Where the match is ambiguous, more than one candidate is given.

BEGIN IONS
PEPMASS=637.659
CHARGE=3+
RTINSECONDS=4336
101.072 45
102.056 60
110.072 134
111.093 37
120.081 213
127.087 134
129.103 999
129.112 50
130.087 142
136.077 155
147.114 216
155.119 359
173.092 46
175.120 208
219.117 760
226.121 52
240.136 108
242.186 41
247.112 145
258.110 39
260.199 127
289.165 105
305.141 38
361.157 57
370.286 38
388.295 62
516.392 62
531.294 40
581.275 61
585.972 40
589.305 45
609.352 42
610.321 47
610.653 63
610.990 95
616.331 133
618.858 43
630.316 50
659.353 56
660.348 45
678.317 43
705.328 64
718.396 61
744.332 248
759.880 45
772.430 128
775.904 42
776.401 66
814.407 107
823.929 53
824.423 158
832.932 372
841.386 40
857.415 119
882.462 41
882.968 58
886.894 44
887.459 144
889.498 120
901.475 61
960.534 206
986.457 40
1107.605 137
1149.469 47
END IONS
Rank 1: M(+15.99)VNDAEKFAEEDKKLK [almost certain, 99%]
Elemental formula: C82H135N21O29S; From protein: Endoplasmic reticulum chaperone BiP (HSPA5, P11021); Position in protein: 541-556; Neutral mass: 1909.955 Da; Order taken from the database: A5-K7, E10-D12
Fragment annotation:
* 147.114 = y(1)
* 260.199 = y(2)
* 388.295 = y(3)
* 516.392 = y(4)
* 889.498 = y(7)
* 960.534 = y(8)
* 1107.605 = y(9)
* 718.396 = y(12)++
* 775.904 = y(13)++
* 832.932 = y(14)++
* 882.462 = y(15)++
* 247.112 = b(2)
* 361.157 = b(3)
* 129.103 = y(1)-H2O
* 130.087 = y(1)-NH3
* 242.186 = y(2)-H2O
* 370.286 = y(3)-H2O
* 609.352 = y(10)-H2O++
* 823.929 = y(14)-H2O++
* 824.423 = y(14)-NH3++
* 219.117 = a(2)
* 616.331 = precursor-CH4SO+++
* 102.056 = immonium E
* 120.081 = immonium F
* 776.401 = y(13)++ iso1
* 882.968 = y(15)++ iso1

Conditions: The biological material was derived from Homo sapiens. Conditions of this sample: material: cell line; strain: OVCA433. Proteolysis was carried out with trypsin. The data were collected using HCD fragmentation.